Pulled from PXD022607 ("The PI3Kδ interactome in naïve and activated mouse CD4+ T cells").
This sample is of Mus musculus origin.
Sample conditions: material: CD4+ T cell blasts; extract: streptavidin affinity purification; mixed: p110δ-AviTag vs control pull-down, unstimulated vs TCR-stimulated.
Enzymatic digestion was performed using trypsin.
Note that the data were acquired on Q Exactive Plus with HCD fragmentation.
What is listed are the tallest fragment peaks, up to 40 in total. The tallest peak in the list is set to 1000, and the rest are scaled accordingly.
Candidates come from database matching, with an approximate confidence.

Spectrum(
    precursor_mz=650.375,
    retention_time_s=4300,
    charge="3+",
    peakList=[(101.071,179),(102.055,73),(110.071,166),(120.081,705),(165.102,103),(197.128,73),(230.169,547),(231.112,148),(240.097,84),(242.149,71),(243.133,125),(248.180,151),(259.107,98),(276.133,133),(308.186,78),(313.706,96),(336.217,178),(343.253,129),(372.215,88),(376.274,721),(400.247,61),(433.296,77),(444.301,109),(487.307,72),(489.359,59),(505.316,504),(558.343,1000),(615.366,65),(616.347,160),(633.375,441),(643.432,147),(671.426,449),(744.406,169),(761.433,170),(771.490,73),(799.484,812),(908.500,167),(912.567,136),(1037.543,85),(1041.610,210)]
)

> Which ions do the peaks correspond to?
101.071 Imm-Q, 102.055 Imm-E, 120.081 Imm-F, 230.169 whole tag, 242.149 int IQ, 243.133 int IE, 276.133 int FQ, 308.186 y(3)-H2O^2, 343.253 b(1), 372.215 y(4)-H2O^2, 376.274 y(1), 444.301 b(2), 487.307 y(2)-H2O, 505.316 y(2), 558.343 b(3), 615.366 y(3)-H2O, 616.347 y(3)-NH3, 633.375 y(3), 643.432 a(4), 671.426 b(4), 744.406 y(4)-NH3, 761.433 y(4), 771.490 a(5), 799.484 b(5), 908.500 y(5), 912.567 b(6), 1037.543 y(6), 1041.610 b(7)

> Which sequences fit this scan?
(+229.16)-LTNIQIEFQQEK(+229.16) (99%)

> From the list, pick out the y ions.
y1, y2, y3, y4, y5 and y6.

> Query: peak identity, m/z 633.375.
m/z 633.375 corresponds to y(3), i.e. the last 3 residues (QEK), charge 1+.

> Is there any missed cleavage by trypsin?
Zero.